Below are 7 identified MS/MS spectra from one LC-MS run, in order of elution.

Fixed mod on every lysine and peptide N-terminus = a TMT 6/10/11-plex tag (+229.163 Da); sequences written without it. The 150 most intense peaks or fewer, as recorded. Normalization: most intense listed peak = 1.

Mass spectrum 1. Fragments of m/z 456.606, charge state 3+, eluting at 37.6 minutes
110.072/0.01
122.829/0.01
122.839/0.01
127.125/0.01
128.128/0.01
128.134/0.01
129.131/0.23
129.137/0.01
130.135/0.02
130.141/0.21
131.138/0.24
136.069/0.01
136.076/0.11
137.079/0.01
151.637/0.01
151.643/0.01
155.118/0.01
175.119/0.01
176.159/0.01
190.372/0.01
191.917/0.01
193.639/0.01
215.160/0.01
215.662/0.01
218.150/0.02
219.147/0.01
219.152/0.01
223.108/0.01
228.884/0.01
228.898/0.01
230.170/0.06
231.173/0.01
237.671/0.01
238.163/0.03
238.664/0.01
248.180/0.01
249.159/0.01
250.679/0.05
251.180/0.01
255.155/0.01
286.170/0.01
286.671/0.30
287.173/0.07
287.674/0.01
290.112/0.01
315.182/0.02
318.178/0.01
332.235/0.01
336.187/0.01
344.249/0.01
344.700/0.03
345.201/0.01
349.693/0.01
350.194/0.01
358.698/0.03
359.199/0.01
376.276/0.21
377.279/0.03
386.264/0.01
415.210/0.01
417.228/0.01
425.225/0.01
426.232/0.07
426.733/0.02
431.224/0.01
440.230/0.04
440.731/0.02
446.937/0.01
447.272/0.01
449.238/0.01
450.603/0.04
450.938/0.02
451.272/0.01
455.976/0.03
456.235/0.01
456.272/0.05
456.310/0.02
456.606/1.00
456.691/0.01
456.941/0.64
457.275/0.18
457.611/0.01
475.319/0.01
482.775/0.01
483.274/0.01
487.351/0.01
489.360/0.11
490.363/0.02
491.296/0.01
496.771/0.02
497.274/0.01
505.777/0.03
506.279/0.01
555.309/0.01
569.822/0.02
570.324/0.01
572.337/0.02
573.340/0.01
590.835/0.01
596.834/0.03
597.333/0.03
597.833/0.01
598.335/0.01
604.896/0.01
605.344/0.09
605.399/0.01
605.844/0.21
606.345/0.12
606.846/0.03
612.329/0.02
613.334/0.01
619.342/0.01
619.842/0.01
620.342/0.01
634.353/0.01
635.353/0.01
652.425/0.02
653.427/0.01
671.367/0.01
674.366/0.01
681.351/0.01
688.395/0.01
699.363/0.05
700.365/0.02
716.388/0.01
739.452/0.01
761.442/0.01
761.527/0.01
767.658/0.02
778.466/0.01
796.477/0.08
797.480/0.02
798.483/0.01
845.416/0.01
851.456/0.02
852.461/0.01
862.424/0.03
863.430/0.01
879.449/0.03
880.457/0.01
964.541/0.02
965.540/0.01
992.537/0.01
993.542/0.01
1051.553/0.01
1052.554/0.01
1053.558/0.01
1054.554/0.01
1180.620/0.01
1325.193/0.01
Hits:
- RADGSYIK, very strong
PTMs: only the fixed ones | Explained intensity: 75% | Stretches of unproven order: A2-D3
Peak labels: prec^3 456.61, prec^3 M+1 456.94, b3^2 286.67, tag reporter 131.14, tag reporter 129.13, tag reporter 130.14, y1 376.28, prec^3 M+2 457.28, imm(Y) 136.08, y2 489.36, y5 796.48, b3^2 M+1 287.17, cleaved tag 230.17, b5-NH3 699.36, b6^2 440.23, prec-H2O^3 450.60, y1 M+1 377.28, b5^2 358.70, b6-NH3 862.42, b6 879.45, y3 652.43, y5 M+1 797.48, a6 851.46, b6^2 M+1 440.73, y2 M+1 490.36, b3 572.34, tag reporter 130.14, b7^2 496.77, b4-NH3 612.33, b4^2 315.18, prec-H2O^3 M+1 450.94, a7 964.54, b5-NH3 M+1 700.37, b7^2 M+1 497.27, b1^2 193.64, b7 992.54, b5 716.39, y4 739.45, b3-NH3 555.31, y3 M+1 653.43, b6 M+1 880.46, b6-NH3 M+1 863.43, b3^2 M+2 287.67, b5^2 M+1 359.20, prec-H2O^3 M+2 451.27, imm(Y) M+1 137.08, b7 M+1 993.54, a7 M+1 965.54, tag reporter 128.13, prec^3 M+3 457.61, b6-H2O^2 431.22, a5 688.40, a6 M+1 852.46, cleaved tag M+1 231.17, tag reporter 129.14, tag reporter 127.13, b5-H2O^2 349.69, b4-NH3 M+1 613.33, y5-H2O 778.47, b3 M+1 573.34, tag reporter 128.13, y5 M+2 798.48

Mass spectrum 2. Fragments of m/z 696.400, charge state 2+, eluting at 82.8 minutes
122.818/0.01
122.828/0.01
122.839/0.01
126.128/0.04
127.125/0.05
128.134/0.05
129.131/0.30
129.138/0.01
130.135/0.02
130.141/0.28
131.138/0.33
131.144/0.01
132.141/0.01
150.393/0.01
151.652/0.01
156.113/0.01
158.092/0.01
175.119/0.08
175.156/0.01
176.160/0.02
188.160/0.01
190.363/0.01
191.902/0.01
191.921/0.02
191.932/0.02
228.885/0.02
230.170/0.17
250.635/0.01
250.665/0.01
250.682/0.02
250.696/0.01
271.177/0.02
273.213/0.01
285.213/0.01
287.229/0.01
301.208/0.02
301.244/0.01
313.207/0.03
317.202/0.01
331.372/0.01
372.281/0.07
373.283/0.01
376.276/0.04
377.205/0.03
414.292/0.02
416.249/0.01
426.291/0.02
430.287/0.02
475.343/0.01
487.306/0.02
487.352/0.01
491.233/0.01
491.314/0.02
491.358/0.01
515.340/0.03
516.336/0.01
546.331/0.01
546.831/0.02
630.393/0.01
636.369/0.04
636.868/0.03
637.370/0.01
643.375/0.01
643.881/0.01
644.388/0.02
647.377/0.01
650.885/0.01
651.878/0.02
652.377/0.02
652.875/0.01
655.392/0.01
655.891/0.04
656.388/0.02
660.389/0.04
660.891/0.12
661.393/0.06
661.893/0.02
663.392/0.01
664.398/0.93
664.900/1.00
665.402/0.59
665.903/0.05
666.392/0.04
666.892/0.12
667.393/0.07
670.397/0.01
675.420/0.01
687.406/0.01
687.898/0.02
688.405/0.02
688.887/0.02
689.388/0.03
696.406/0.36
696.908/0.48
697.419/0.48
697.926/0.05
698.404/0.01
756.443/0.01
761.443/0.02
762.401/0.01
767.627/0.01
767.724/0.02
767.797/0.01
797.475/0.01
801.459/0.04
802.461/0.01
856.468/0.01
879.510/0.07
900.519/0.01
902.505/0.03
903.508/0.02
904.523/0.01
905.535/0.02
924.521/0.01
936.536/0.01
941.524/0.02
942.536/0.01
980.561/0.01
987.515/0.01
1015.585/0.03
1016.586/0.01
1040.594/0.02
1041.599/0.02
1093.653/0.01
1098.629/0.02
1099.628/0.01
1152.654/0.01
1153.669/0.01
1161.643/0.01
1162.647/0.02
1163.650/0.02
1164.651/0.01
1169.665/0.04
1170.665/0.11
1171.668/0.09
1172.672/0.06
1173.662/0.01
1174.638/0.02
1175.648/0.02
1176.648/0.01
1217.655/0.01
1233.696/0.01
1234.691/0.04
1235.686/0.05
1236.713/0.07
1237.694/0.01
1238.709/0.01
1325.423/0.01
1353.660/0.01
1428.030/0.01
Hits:
- M(+15.99)ITNGVGSVLR, strong
PTMs: oxidation on M1 | Explained intensity: 53% | Stretches of unproven order: N4-G5, V6-L10
Peak labels: prec-CH4SO^2 M+1 664.90, prec-CH4SO^2 664.40, prec-CH4SO^2 M+2 665.40, tag reporter 131.14, tag reporter 129.13, tag reporter 130.14, cleaved tag 230.17, y1 175.12, tag reporter 127.13, prec-CH4SO^2 M+3 665.90, tag reporter 128.13, tag reporter 126.13, y8 801.46, y9 902.51, b1 377.21, y10 1015.59, y2-NH3 271.18, tag reporter 130.14, y9 M+1 903.51, b2-CH4SO 426.29, b8-CH4SO 941.52, b9-CH4SO M+1 1041.60, b9-CH4SO 1040.59, tag reporter 131.14, y6 630.39, b6-CH4SO 797.48, b10-CH4SO 1153.67, b5-CH4SO 698.40, tag reporter M+1 132.14, y10 M+1 1016.59, b8-CH4SO M+1 942.54, b5 762.40, y1-NH3 158.09, y8 M+1 802.46, tag reporter 129.14, b8-H2O 987.52

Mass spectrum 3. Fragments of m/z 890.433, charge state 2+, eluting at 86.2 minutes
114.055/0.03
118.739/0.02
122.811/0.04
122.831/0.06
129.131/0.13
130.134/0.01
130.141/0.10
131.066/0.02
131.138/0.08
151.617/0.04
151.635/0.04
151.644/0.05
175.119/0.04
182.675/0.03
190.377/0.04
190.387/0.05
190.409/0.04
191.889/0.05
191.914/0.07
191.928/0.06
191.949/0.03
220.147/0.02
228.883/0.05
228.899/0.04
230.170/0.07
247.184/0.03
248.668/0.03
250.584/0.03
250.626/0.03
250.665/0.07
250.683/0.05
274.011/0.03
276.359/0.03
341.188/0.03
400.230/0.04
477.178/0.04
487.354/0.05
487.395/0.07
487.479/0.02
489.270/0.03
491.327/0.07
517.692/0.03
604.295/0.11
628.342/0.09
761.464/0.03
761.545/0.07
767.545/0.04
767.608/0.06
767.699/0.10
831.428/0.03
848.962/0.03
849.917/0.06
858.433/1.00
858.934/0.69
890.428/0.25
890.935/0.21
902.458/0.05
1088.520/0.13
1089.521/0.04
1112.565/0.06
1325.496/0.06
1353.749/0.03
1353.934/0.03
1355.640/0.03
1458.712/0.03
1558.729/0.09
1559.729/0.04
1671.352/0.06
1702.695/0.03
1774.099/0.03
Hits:
- MQDLNAADVEAAM(+15.99)R, strong
PTMs: oxidation on M13 | Explained intensity: 59% | Stretches of unproven order: M1-Q2, L4-N5, A7-D8, V9-A12
Peak labels: prec-CH4SO^2 858.43, prec-CH4SO^2 M+1 858.93, prec^2 890.43, prec^2 M+1 890.94, tag reporter 129.13, b8 1088.52, b3 604.30, tag reporter 130.14, y6-CH4SO 628.34, tag reporter 131.14, cleaved tag 230.17, y11-CH4SO 1112.57, b6 902.46, b8 M+1 1089.52, y4-CH4SO 400.23, y1 175.12, b2 489.27, b12 1458.71, b5 831.43, tag reporter 130.13

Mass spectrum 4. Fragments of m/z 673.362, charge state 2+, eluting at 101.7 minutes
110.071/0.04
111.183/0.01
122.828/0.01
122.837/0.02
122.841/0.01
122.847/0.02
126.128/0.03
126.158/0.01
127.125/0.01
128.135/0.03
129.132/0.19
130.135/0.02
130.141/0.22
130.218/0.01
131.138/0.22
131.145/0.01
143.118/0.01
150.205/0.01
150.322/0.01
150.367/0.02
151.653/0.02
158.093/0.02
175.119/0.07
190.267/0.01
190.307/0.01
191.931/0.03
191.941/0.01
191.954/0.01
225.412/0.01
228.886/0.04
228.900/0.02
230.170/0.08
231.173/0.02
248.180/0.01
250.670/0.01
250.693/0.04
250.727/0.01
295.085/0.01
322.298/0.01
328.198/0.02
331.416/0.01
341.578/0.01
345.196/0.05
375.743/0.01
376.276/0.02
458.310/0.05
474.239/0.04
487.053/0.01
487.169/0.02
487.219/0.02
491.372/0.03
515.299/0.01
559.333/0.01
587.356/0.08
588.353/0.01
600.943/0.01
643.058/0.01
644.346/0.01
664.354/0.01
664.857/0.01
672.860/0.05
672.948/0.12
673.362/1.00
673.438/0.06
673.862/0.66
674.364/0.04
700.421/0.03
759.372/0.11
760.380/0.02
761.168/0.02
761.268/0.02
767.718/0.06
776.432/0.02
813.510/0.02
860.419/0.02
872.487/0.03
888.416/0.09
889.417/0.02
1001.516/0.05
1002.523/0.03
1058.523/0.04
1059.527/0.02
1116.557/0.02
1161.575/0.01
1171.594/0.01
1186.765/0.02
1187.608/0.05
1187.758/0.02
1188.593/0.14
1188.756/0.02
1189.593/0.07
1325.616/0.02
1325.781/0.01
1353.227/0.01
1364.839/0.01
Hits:
- DELGDELGLR, very strong
PTMs: only the fixed ones | Explained intensity: 68% | Stretches of unproven order: L3-G4, L7-G8
Peak labels: prec^2 673.36, prec^2 M+1 673.86, tag reporter 131.14, tag reporter 130.14, tag reporter 129.13, b5 759.37, b6 888.42, y5 587.36, cleaved tag 230.17, y1 175.12, y4 458.31, b1 345.20, b2 474.24, b8 1058.52, prec^2 M+2 674.36, y8 872.49, tag reporter 128.14, tag reporter 126.13, y1-NH3 158.09, tag reporter 130.14, b8 M+1 1059.53, y3-NH3 328.20, a6 860.42, b5 M+1 760.38, b6 M+1 889.42, cleaved tag M+1 231.17, prec-NH3^2 664.86, prec-H2O^2 664.35, tag reporter 127.13, b9 1171.59, b4 644.35, a3 559.33, tag reporter 131.15

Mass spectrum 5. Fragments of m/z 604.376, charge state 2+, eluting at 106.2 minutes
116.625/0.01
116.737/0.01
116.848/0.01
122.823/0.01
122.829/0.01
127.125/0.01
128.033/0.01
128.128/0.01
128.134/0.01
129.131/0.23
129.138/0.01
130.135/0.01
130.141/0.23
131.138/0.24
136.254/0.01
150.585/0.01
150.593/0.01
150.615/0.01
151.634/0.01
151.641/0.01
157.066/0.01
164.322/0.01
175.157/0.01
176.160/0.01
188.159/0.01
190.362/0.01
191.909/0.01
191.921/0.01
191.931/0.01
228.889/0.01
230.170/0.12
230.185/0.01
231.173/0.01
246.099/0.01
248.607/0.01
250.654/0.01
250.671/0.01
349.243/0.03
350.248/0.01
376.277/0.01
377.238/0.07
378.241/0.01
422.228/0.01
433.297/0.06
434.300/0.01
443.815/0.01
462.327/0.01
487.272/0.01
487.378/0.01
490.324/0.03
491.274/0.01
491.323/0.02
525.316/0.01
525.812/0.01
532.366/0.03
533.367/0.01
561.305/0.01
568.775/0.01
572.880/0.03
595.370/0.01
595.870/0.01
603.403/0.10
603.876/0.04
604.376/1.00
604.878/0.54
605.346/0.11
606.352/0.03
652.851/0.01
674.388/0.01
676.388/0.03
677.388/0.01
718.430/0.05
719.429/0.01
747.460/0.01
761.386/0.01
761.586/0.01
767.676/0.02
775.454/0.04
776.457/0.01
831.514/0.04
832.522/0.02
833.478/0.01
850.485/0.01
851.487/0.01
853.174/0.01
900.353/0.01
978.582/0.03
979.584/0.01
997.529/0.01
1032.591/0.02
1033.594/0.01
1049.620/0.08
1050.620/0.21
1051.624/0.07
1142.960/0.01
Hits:
- FLDAVGK, very strong
PTMs: only the fixed ones | Explained intensity: 75% | Stretches of unproven order: D3-A4
Peak labels: prec^2 604.38, prec^2 M+1 604.88, tag reporter 131.14, tag reporter 130.14, tag reporter 129.13, cleaved tag 230.17, b1 377.24, y2 433.30, y5 718.43, y6 831.51, b5 775.45, b2 490.32, b4 676.39, y3 532.37, a1 349.24, y6 M+1 832.52, b2 M+1 491.32, tag reporter 130.14, y1 376.28, b5 M+1 776.46, y5 M+1 719.43, b4 M+1 677.39, a2 462.33, b1 M+1 378.24, prec-H2O^2 595.37, y3 M+1 533.37, y2 M+1 434.30, tag reporter 129.14, cleaved tag M+1 231.17, a5 747.46, prec-H2O^2 M+1 595.87, tag reporter 128.13, a1 M+1 350.25, tag reporter 128.13, tag reporter 127.13

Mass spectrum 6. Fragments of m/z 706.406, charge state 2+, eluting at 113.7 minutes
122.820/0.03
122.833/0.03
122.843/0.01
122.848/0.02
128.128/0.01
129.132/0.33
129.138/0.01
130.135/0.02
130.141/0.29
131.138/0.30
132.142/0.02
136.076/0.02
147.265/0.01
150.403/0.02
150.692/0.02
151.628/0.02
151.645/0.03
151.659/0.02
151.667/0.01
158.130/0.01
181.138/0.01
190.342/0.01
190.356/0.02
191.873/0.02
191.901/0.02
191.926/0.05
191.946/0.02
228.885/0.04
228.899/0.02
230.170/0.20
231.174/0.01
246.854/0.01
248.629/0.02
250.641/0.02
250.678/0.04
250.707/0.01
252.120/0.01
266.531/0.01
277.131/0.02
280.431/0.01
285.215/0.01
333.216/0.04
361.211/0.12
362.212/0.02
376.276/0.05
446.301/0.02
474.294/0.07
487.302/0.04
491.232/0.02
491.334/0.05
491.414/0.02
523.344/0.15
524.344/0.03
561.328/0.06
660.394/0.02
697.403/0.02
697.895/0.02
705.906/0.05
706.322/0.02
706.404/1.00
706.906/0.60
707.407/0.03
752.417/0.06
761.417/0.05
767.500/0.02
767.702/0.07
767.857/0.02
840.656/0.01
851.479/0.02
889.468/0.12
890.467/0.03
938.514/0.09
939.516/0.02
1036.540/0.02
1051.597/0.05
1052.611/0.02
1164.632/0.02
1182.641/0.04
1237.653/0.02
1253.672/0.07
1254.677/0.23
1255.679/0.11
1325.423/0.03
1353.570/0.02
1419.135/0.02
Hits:
- MISVNDFK, very strong
PTMs: only the fixed ones | Explained intensity: 71% | Stretches of unproven order: N5-D6
Peak labels: prec^2 706.40, prec^2 M+1 706.91, tag reporter 129.13, tag reporter 131.14, tag reporter 130.14, cleaved tag 230.17, y2 523.34, b1 361.21, b6 889.47, y6 938.51, b2 474.29, b3 561.33, y4 752.42, y1 376.28, y7 1051.60, a1 333.22, b6 M+1 890.47, prec^2 M+2 707.41, y2 M+1 524.34, prec-NH3^2 697.90, tag reporter 130.14, y5 851.48, prec-H2O^2 697.40, y6 M+1 939.52, b7 1036.54, b1 M+1 362.21, tag reporter M+1 132.14, b4 660.39, a2 446.30, cleaved tag M+1 231.17, tag reporter 129.14, tag reporter 128.13

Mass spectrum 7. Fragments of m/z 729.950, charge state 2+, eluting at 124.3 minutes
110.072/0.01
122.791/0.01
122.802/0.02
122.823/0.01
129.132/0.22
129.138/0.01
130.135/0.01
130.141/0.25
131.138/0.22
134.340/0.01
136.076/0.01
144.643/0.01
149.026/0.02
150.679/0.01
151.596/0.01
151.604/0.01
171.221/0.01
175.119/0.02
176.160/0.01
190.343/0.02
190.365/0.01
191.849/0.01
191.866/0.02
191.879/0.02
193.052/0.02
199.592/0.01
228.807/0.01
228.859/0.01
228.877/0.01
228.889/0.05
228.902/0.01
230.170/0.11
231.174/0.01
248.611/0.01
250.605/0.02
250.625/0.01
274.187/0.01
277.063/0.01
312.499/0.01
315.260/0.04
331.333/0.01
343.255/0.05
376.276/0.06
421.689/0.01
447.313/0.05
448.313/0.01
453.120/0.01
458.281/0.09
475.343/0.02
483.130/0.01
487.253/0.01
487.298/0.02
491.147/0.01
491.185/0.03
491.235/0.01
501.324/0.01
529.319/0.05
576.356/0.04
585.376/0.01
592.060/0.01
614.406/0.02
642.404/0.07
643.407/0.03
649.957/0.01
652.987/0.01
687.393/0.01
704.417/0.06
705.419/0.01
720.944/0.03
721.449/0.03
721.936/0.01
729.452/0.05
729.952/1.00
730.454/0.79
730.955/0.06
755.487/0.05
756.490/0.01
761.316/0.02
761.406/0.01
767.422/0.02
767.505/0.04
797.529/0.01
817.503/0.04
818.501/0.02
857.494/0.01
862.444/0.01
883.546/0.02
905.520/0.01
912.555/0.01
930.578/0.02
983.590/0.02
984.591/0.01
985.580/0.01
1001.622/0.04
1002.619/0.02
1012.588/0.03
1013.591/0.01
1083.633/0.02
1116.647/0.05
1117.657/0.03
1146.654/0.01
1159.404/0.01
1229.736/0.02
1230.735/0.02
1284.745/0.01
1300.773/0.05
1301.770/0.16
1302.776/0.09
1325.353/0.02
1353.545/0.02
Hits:
- IDALIQEAK, very strong
PTMs: only the fixed ones | Explained intensity: 75% | Stretches of unproven order: none
Peak labels: prec^2 729.95, prec^2 M+1 730.45, tag reporter 130.14, tag reporter 129.13, tag reporter 131.14, cleaved tag 230.17, b2 458.28, b4 642.40, prec^2 M+2 730.96, y1 376.28, y4 704.42, b3 529.32, y2 447.31, y8 1116.65, b1 343.26, b5 755.49, y7 1001.62, y5 817.50, a1 315.26, y3 576.36, prec-H2O^2 M+1 721.45, b7 1012.59, y8 M+1 1117.66, prec-H2O^2 720.94, b4 M+1 643.41, b6 883.55, y6 930.58, y7 M+1 1002.62, b8 1083.63, y5 M+1 818.50, a4 614.41, b7 M+1 1013.59, tag reporter 130.14, b5 M+1 756.49, a7 984.59, y4 M+1 705.42, cleaved tag M+1 231.17, y4-NH3 687.39, a3 501.32, y2 M+1 448.31, tag reporter 129.14

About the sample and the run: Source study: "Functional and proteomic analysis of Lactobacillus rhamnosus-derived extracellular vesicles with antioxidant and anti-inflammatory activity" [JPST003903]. organism=Lacticaseibacillus rhamnosus. Vesicles lysed in 8 M urea, reduced with DTT, alkylated with iodoacetamide, trypsin digested, C18 desalted, TMT 6-plex labelled and pooled; nano-LC on PepMap C18 50 cm, 180 min gradient, Orbitrap Exploris 480. Sample details: strain: BS-Pro-8 (KCTC 15876BP); material: bacterial vesicles (extracellular vesicles and cell-derived vesicles, pooled); method: TMT 6-plex, nano-LC C18, Orbitrap Exploris 480; tmt channels: extracellular vesicles and cell-derived vesicles. Proteolytic enzyme: trypsin. Fragmentation = HCD.